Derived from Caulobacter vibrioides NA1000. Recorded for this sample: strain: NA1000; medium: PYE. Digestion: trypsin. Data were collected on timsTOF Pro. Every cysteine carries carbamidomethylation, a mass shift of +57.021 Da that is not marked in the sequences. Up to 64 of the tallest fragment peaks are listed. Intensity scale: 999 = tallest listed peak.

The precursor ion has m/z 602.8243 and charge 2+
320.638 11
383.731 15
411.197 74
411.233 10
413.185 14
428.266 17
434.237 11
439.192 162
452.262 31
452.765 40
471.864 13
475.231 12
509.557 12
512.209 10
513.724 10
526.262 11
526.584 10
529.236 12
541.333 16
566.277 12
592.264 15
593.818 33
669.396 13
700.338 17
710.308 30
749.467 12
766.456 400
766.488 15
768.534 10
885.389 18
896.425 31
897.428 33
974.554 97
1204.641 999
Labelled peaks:
y4: 428.266
y7 +GAL: 669.396
y8 +P: 766.456
y8²⁺: 383.731
y9²⁺ +H: 452.262
y10 +A: 974.554
b4: 439.192
y4-NH3: 411.233
a4: 411.197
precursor-H2O²⁺: 593.818
precursor: 1204.641
Shortlist:
* TEAHPGALPVGR | 0.90
Calculated monoisotopic mass: 1203.6360 Da; Mass error: -1.6 ppm; Share of listed intensity explained: 83%; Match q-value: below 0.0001; Protein: Homogentisate 1,2-dioxygenase (hmgA, B8H072); Residues: 15-26; Protein's organism: Caulobacter vibrioides; Specificity: one end was not made by the enzyme; Order not fixed by the main ion series: T1-E2, G6-L8, P9-R12